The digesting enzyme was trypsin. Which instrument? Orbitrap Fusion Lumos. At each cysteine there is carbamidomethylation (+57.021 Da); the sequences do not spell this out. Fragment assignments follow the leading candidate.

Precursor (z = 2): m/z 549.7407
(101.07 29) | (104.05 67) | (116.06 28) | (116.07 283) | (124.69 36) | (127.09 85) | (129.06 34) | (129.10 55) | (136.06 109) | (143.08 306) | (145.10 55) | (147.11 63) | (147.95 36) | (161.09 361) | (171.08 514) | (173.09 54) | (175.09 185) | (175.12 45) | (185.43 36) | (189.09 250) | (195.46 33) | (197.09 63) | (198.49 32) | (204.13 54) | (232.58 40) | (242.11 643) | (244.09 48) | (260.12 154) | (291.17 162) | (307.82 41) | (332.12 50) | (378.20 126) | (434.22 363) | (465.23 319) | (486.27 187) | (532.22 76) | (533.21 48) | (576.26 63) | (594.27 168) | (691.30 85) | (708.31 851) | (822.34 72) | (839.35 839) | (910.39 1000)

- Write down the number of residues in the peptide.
  Residues: 11.

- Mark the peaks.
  {"y1 +K": 147.11, "y2 +G": 204.13, "y3 +S": 291.17, "y4 +S": 378.20, "y5 +S": 465.23, "y6 +E": 594.27, "y7 +N": 708.31, "y8 +M": 839.35, "y9 +A": 910.39, "b2 +ST": 189.09, "b3 +A": 260.12, "y1-H2O": 129.10, "y6-H2O": 576.26, "b2-H2O": 171.08, "b3-H2O": 242.11, "a2": 161.09, "int TA-CO": 145.10, "int TA": 173.09, "int NE": 244.09, "imm. M": 104.05}

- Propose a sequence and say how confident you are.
  STAMNESSSGK
Posterior probability: 0.99
Also possible: none close

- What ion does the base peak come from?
  The ion observed at m/z 910.39 is y9. It represents the last 9 residues (AMNESSSGK), charge 1+.

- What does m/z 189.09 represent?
  The ion b2 accounts for m/z 189.09: the first 2 residues (ST), charge 1+.

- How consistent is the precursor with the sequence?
  The calculated value is m/z 549.7402, and the resulting error is +0.9 ppm.

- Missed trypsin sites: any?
  No site was missed.